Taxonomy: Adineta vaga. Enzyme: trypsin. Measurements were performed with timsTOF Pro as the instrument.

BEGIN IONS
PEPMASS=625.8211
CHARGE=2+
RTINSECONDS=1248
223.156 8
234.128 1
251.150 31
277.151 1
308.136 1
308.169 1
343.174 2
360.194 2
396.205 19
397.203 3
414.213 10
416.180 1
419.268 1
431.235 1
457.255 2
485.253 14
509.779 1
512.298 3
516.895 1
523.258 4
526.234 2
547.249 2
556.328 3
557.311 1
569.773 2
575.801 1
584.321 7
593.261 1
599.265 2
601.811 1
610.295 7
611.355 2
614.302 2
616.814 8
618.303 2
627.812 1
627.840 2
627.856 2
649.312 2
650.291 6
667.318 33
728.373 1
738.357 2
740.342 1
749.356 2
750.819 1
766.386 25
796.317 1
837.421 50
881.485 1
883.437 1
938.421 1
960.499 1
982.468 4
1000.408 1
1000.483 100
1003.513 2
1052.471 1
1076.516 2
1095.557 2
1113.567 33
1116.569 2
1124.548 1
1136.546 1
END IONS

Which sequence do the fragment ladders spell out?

The precursor ion (m/z 625.8211, charge 2+) has a neutral mass of 1249.628 Da.

Stepping through the y ions from the C-terminus, beginning from water plus a proton (19.018):
y? 360.194: +341.176 = unidentified residues
y? 523.258: +163.064 = Y
y? 610.295: +87.037 = S
y? 667.318: +57.023 = G
y? 766.386: +99.068 = V
y? 837.421: +71.035 = A
y? 1000.483: +163.062 = Y
y? 1113.567: +113.084 = L/I
MH+ exceeds the last y ion by 137.07, corresponding to H

b fragments, read from the N-terminus, starting with one proton (1.007):
b2 251.150: +250.143 = a gap that may be H + L/I (this step gives no order)
b3 414.213: +163.063 = Y
b4 485.253: +71.040 = A
b5 584.321: +99.068 = V
b7 728.373: +144.052 = a gap that may be G + S (this step gives no order)
b? 1076.516: +348.143 = unidentified residues
Last b ion to MH+ minus water: 156.11 = R

Across the two ladders, b 1076.516 to the complement of y 360.194: 185.07 = a gap that may be A + N, or G + Q (this step gives no order)

What the steps support is HLYAVGSY{185.07}R; they leave the rest open. L = Leu or Ile.

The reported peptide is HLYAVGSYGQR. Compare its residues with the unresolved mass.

Gap 185.07 -> GQ (185.080)
The peptide's calculated mass is 1249.620 Da.

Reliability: near certain
Explained peaks:
y3 360.194
y4 523.258
y5 610.295
y6 667.318
y7 766.386
y8 837.421
y9 1000.483
y10 1113.567
b2 251.150
b3 414.213
b4 485.253
b5 584.321
b7 728.373
b10 1076.516
y3-NH3 343.174
y5-NH3 593.261
y6-H2O 649.312
y6-NH3 650.291
y7-NH3 749.356
y9-H2O 982.468
y10-H2O 1095.557
b3-H2O 396.205
a2 223.156
a4 457.255
a5 556.328
prec-H2O++ 616.814